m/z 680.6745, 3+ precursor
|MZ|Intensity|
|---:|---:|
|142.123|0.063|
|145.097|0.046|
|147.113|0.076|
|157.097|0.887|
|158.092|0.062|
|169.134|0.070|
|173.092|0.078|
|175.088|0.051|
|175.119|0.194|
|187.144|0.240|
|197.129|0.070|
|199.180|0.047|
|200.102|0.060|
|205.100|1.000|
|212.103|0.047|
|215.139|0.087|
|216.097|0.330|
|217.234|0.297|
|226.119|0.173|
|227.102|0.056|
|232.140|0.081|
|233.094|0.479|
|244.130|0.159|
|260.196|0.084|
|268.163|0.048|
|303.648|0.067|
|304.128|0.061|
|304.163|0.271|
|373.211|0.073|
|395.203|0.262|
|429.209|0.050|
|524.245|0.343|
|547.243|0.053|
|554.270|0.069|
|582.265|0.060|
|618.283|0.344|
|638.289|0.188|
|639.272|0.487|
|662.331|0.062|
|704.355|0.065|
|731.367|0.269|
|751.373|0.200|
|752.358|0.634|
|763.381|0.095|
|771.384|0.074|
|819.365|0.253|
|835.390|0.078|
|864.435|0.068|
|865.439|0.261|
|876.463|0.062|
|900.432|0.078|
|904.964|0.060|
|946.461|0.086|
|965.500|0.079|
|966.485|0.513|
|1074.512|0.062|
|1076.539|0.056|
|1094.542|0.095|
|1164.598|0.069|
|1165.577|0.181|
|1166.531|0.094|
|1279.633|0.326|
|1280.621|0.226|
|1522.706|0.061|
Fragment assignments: {"y1 +R": 175.119, "y2 +G": 232.140, "y3 +Y": 395.203, "y4 +E": 524.245, "y5 +N[Deamidated]": 639.272, "y6 +L": 752.358, "y7 +L": 865.439, "y8 +T": 966.485, "y9 +Q": 1094.542, "y10 +A": 1165.577, "y11 +N": 1279.633, "y12++ +K": 704.355, "b2 +TM": 233.094, "b3 +A": 304.128, "b9": 946.461, "b10 +Q": 1074.512, "y1-NH3": 158.092, "y9-H2O": 1076.539, "b8-H2O++": 429.209, "a2": 205.100, "int AT-CO": 145.097, "int AT": 173.092, "int TI-CO": 187.144, "int TI-H2O": 197.129, "int AQ": 200.102, "int TI": 215.139, "int DK": 244.130}
Call: TMATIDKNAQTLLN[Deamidated]EYGR
Confidence in the match: high
PTMs: deamidation on N14
Calculated mass: 2038.9994 Da
Bond coverage: 14 of 17
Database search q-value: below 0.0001
Source protein: Pyruvate kinase (pyk, A0AAX1K3G1)
Neutral mass: 2039.002 Da

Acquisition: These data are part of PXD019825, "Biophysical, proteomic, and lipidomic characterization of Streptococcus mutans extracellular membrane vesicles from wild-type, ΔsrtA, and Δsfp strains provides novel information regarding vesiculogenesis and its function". The sample originates from Streptococcus mutans serotype C. Experimental condition: material: cytoplasmic membrane; medium: Terleckyj defined medium; genotype: sfp deletion. Proteins were subjected to digestion with trypsin. The mass spectrometer used for acquisition was Q Exactive HF.